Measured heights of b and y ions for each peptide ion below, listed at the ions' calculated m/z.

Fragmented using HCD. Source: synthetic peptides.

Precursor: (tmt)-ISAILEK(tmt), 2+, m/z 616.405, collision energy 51
1) 343.254 [65] = b(1)
2) 376.276 [44] = y(1)
3) 430.286 [100] = b(2)
4) 501.323 [82] = b(3)
5) 505.318 [19] = y(2)
6) 614.407 [32] = b(4)
7) 618.402 [18] = y(3)
8) 731.486 [6] = y(4)
9) 889.556 [5] = y(6)

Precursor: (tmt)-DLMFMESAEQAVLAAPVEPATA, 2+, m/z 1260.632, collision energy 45
1) 191.103 [27] = y(2)
2) 262.140 [8] = y(3)
3) 345.197 [59] = b(1)
4) 359.193 [32] = y(4)
5) 458.281 [60] = b(2)
6) 589.322 [98] = b(3)
7) 684.356 [5] = y(7)
8) 736.390 [100] = b(4)
9) 867.431 [54] = b(5)
10) 996.473 [50] = b(6)
11) 1083.505 [30] = b(7)
12) 1154.542 [16] = b(8)
13) 1283.585 [24] = b(9)
14) 1411.644 [11] = b(10)
15) 1482.681 [7] = b(11)

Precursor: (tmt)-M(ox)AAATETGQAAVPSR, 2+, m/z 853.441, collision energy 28
1) 359.204 [100] = y(3)
2) 377.206 [50] = b(1)
3) 448.243 [25] = b(2)
4) 820.407 [25] = b(6)
5) 886.474 [50] = y(9)
6) 1116.564 [25] = y(11)
7) 1258.639 [25] = y(13)
8) 1329.676 [50] = y(14)
9) 1347.678 [25] = b(12)

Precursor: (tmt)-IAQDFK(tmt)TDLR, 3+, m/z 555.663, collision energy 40
1) 175.119 [23] = y(1)
2) 288.203 [100] = y(2)
3) 343.254 [13] = b(1)
4) 403.230 [1] = y(3)
5) 414.291 [7] = b(2)
6) 504.806 [7] = y(6)^2
7) 542.350 [5] = b(3)
8) 581.355 [5] = b(6)^2
9) 631.879 [1] = b(7)^2
10) 657.377 [14] = b(4)
11) 661.867 [3] = y(9)^2
12) 689.393 [29] = b(8)^2
13) 745.935 [2] = b(9)^2
14) 804.445 [1] = b(5)

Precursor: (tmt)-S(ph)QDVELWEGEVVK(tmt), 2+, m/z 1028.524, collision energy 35
1) 376.276 [100] = y(1)
2) 397.169 [24] = b(1)
3) 445.263 [4] = y(6)^2
4) 475.344 [44] = y(2)
5) 574.413 [28] = y(3)
6) 640.254 [34] = b(3)
7) 659.366 [7] = y(9)^2
8) 703.455 [4] = y(4)
9) 739.323 [17] = b(4)
10) 760.477 [51] = y(5)
11) 868.365 [22] = b(5)
12) 889.519 [41] = y(6)
13) 981.449 [18] = b(6)
14) 1075.599 [35] = y(7)
15) 1188.683 [27] = y(8)
16) 1317.725 [17] = y(9)
17) 1416.794 [18] = y(10)
18) 1531.821 [6] = y(11)
19) 1680.772 [5] = b(12)

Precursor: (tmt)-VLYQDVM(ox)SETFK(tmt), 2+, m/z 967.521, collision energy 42
1) 329.239 [100] = b(1)
2) 376.276 [33] = y(1)
3) 442.323 [56] = b(2)
4) 523.344 [20] = y(2)
5) 605.386 [20] = b(3)
6) 624.392 [13] = y(3)
7) 733.445 [8] = b(4)
8) 753.434 [7] = y(4)
9) 840.466 [6] = y(5)
10) 848.472 [30] = b(5)
11) 947.540 [4] = b(6)

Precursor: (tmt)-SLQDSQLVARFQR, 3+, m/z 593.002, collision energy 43
1) 175.119 [86] = y(1)
2) 303.178 [12] = y(2)
3) 303.677 [2] = y(4)^2
4) 317.202 [52] = b(1)
5) 339.196 [3] = y(5)^2
6) 388.730 [4] = y(6)^2
7) 430.286 [80] = b(2)
8) 445.272 [6] = y(7)^2
9) 450.246 [31] = y(3)
10) 509.301 [3] = y(8)^2
11) 552.817 [79] = y(9)^2
12) 558.345 [47] = b(3)
13) 606.347 [3] = y(4)
14) 610.331 [4] = y(10)^2
15) 664.380 [6] = b(10)^2
16) 673.372 [100] = b(4)
17) 677.384 [5] = y(5)
18) 730.902 [8] = y(12)^2
19) 760.404 [44] = b(5)
20) 776.453 [6] = y(6)
21) 801.944 [8] = b(12)^2
22) 888.462 [28] = b(6)
23) 1001.547 [7] = b(7)
24) 1104.627 [2] = y(9)

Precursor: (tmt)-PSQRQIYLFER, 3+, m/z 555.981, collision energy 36
1) 175.119 [100] = y(1)
2) 349.711 [35] = b(4)^2
3) 413.740 [12] = b(5)^2
4) 414.255 [24] = b(2)
5) 451.230 [18] = y(3)
6) 470.282 [24] = b(6)^2
7) 542.314 [18] = b(3)
8) 551.814 [47] = b(7)^2
9) 564.314 [29] = y(4)
10) 608.356 [59] = b(8)^2
11) 681.890 [35] = b(9)^2
12) 698.415 [6] = b(4)
13) 727.377 [59] = y(5)
14) 746.411 [59] = b(10)^2
15) 840.461 [24] = y(6)
16) 968.520 [24] = y(7)

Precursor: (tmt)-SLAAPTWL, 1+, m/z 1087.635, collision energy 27
1) 317.202 [4] = b(1)
2) 318.181 [3] = y(2)
3) 430.286 [13] = b(2)
4) 501.323 [35] = b(3)
5) 516.282 [14] = y(4)
6) 572.361 [100] = b(4)
7) 587.319 [5] = y(5)
8) 669.413 [3] = b(5)
9) 770.461 [14] = b(6)
10) 956.540 [16] = b(7)

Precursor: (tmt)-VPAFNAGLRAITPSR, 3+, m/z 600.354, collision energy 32
1) 175.119 [14] = y(1)
2) 329.239 [39] = b(1)
3) 359.204 [3] = y(3)
4) 460.251 [3] = y(4)
5) 497.328 [5] = b(3)
6) 573.336 [4] = y(5)
7) 578.345 [6] = b(9)^2
8) 613.864 [2] = b(10)^2
9) 644.373 [11] = y(6)
10) 670.406 [5] = b(11)^2
11) 687.386 [2] = y(13)^2
12) 720.930 [15] = b(12)^2
13) 735.912 [100] = y(14)^2
14) 758.440 [4] = b(5)
15) 812.972 [16] = b(14)^2
16) 829.477 [2] = b(6)
17) 886.498 [4] = b(7)

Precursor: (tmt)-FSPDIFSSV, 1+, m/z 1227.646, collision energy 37
1) 205.118 [1] = y(2)
2) 377.239 [39] = b(1)
3) 464.271 [37] = b(2)
4) 676.350 [100] = b(4)
5) 789.434 [16] = b(5)
6) 936.503 [8] = b(6)
7) 1023.535 [2] = b(7)

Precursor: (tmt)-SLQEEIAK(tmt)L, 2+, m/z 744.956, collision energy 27
1) 317.202 [23] = b(1)
2) 430.286 [25] = b(2)
3) 489.360 [18] = y(2)
4) 558.345 [13] = b(3)
5) 560.397 [15] = y(3)
6) 673.481 [15] = y(4)
7) 679.408 [100] = b(8)^2
8) 687.387 [14] = b(4)
9) 802.524 [13] = y(5)
10) 816.430 [17] = b(5)
11) 929.514 [12] = b(6)
12) 931.566 [9] = y(6)
13) 1000.551 [8] = b(7)
14) 1059.625 [8] = y(7)
15) 1172.709 [5] = y(8)